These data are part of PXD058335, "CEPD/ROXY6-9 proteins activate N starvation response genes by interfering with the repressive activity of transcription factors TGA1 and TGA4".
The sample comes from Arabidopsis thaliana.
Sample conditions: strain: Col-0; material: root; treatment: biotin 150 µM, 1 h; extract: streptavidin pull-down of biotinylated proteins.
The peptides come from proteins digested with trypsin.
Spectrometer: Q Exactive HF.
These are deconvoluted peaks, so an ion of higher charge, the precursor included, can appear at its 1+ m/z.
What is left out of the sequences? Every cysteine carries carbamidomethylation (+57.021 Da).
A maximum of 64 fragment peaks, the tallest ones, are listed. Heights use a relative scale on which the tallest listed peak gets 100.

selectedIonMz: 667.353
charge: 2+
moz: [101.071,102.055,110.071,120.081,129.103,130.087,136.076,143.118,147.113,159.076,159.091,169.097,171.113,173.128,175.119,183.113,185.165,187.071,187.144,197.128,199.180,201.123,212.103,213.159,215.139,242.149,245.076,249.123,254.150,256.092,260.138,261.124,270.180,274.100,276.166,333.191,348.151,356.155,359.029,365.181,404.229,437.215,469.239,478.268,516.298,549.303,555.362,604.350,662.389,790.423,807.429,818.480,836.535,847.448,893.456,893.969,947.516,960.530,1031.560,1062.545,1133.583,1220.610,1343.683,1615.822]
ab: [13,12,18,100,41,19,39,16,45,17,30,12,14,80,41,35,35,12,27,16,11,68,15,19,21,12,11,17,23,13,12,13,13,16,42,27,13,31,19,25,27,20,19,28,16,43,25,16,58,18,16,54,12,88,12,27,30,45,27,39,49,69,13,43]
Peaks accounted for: 102.06 = E immonium | 129.10 = y1-H2O | 130.09 = y1-NH3 | 147.11 = y1 | 159.09 = W immonium | 173.13 = a2 | 183.11 = b2-H2O | 201.12 = b2 | 254.15 = b3-H2O | 270.18 = int GVL | 348.15 = y2-NH3 | 365.18 = y2 | 478.27 = y3 | 549.30 = y4 | 662.39 = y5 | 818.48 = y7 | 947.52 = y8 | 1062.55 = y9 | 1133.58 = y10 | 1220.61 = y11
Matches: {"ISADEGVLALW(+31.99)K": "90%"}
Molecular formula: C60H96N14O20; Theoretical neutral mass: 1332.6925 Da; Share of listed intensity explained: 42%; Bonds covered: 10 of 11; Measured neutral mass: 1332.691 Da